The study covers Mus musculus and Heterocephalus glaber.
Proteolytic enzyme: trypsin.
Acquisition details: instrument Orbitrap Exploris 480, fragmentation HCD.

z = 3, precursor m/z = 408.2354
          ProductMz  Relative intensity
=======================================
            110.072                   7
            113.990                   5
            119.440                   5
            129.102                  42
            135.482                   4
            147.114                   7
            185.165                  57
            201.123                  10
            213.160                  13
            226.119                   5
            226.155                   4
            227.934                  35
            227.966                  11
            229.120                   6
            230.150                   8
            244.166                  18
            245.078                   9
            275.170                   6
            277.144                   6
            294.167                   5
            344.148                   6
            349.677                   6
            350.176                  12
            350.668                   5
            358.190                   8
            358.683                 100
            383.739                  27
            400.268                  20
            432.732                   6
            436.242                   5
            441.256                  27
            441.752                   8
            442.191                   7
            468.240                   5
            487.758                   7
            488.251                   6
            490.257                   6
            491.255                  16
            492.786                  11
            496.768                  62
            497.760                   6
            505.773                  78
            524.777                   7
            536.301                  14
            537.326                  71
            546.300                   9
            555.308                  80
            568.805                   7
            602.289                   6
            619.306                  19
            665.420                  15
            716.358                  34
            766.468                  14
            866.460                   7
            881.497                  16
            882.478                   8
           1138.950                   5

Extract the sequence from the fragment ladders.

Precursor record: m/z 408.2354 | charge 3+ | neutral mass 1221.684 Da.

The y ladder begins at 19.018 (water plus a proton) and is read from the C-terminus:
y1 147.114: +128.096 = K
y2 244.166: +97.052 = P
y3 400.268: +156.102 = R
y4 537.326: +137.058 = H
y5 665.420: +128.094 = K
y6 766.468: +101.048 = T
y7 881.497: +115.029 = D
Whole peptide (MH+) minus the last y ion: 341.19 = a stretch that the mass alone does not identify

These steps get as far as [341.19]DTKHRPK, leaving the gaps open.

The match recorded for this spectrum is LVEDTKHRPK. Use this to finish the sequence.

The gap of 341.19 is LVE, calculated 341.195.
Calculated mass 1221.683 Da; observed 1221.684 Da.

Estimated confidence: high
Matched peaks:
m/z 110.072: Imm-H
m/z 129.102: y1-H2O
m/z 147.114: y1
m/z 185.165: a2
m/z 201.123: internal VE-CO
m/z 213.160: b2
m/z 226.155: y2-H2O
m/z 229.120: internal VE
m/z 230.150: internal TK
m/z 244.166: y2
m/z 245.078: internal ED
m/z 294.167: internal HR
m/z 344.148: internal VED
m/z 383.739: y6 2+
m/z 400.268: y3
m/z 441.256: y7 2+
m/z 496.768: y8-H2O 2+
m/z 505.773: y8 2+
m/z 537.326: y4
m/z 546.300: y9-H2O 2+
m/z 555.308: y9 2+
m/z 665.420: y5
m/z 766.468: y6
m/z 881.497: y7